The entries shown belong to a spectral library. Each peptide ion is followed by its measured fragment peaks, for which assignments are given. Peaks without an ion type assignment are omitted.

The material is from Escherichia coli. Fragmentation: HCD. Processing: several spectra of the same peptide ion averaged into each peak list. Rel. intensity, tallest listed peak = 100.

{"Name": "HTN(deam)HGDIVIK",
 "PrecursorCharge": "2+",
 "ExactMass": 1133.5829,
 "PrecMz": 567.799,
 "ions": [[110.071, 100, "imm H"], [129.102, 53, "y1-H2O"], [130.087, 40, "y1-NH3"], [147.113, 62, "y1"], [239.114, 18, "b2"], [260.197, 19, "y2"], [323.123, 11, "b6-H2O²⁺"], [332.128, 51, "b6²⁺"], [354.142, 10, "b3"], [379.664, 8, "b7-H2O²⁺"], [388.669, 18, "b7²⁺"], [423.200, 8, "int. HGDI"], [425.140, 15, "int. N(deam)HGD"], [558.793, 9, "precursor-H2O²⁺"], [645.236, 13, "b6-H2O"], [663.249, 25, "b6"], [748.339, 7, "a7"], [758.325, 11, "b7-H2O"], [776.329, 16, "b7"], [781.464, 8, "y7"], [847.407, 11, "a8"], [875.402, 10, "b8"]]}
How sure: 0.99